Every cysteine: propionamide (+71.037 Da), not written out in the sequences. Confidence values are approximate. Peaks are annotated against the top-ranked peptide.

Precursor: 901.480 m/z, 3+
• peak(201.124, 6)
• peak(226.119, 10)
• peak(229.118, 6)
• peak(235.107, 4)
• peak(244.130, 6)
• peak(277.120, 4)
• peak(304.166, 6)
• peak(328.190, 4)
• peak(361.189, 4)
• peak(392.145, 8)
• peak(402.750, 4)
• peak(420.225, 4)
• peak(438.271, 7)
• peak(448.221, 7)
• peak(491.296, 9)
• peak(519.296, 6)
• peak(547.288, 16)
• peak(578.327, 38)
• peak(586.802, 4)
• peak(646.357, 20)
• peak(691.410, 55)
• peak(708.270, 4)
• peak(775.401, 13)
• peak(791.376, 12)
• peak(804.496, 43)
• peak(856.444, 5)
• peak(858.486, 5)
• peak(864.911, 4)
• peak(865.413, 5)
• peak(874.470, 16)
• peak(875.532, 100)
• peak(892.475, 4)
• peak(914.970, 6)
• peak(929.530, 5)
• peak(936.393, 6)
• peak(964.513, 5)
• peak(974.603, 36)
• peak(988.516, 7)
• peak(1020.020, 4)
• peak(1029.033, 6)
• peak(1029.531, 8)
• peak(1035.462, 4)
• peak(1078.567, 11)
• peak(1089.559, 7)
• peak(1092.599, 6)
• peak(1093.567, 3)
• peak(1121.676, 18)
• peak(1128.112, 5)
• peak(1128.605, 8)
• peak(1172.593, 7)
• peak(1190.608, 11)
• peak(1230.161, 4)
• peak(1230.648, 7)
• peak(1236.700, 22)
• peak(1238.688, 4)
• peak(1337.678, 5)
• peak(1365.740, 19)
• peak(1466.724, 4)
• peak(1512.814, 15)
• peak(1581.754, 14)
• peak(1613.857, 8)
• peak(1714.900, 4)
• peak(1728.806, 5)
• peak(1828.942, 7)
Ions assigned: y4 at 491.296, y5 +S at 578.327, y6 +I at 691.410, y7 +I at 804.496, y7(2+) at 402.750, y8 +A at 875.532, y8(2+) at 438.271, y9 +V at 974.603, y10 +F at 1121.676, y11 +D at 1236.700, y12 +E at 1365.740, y13 +F at 1512.814, y14 +T at 1613.857, y15 +T at 1714.900, y16 +N at 1828.942, y16(2+) at 914.970, y17(2+) +V at 964.513, y18(2+) +E at 1029.033, y19(2+) +V at 1078.567, y20(2+) +V at 1128.112, b2 +DK at 244.130, b4 +GF at 448.221, b5 +V at 547.288, b6 +V at 646.357, b7 +E at 775.401, b8 +V at 874.470, b9 +N at 988.516, b10 +T at 1089.559, b11 +T at 1190.608, b12 +F at 1337.678, b13 +E at 1466.724, b14 +D at 1581.754, b14(2+) at 791.376, b15 +F at 1728.806, b15(2+) at 864.911, y18-H2O(2+) at 1020.020, b2-H2O at 226.119, b11-H2O at 1172.593, b11-H2O(2+) at 586.802, a4 at 420.225, a5 at 519.296, internal IS at 201.124, internal VE at 229.118, internal FE at 277.120, internal GFV at 304.166, internal VVE at 328.190, internal FED at 392.145, b15(2+)+i at 865.413, y18(2+)+i at 1029.531, y20(2+)+i at 1128.605
Candidate: DKGFVVEVNTTFEDFVAIISSTKR (confidence 0.99)
PTMs: none; Calculated monoisotopic mass: 2701.3963 Da; Matched intensity: 91%; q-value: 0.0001; Protein's organism: Homo sapiens; Neutral mass: 2701.418 Da; Stretches of unproven order: D1-K2, G3-F4, S21-R24

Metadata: Material from Homo sapiens was analysed. Sample details: material: anti-Flag immunoprecipitate from whole-cell lysate; extract: Flag affinity pull-down, SDS-PAGE gel bands. Digestion protease: trypsin. MS/MS on Q Exactive HF, fragmentation by HCD.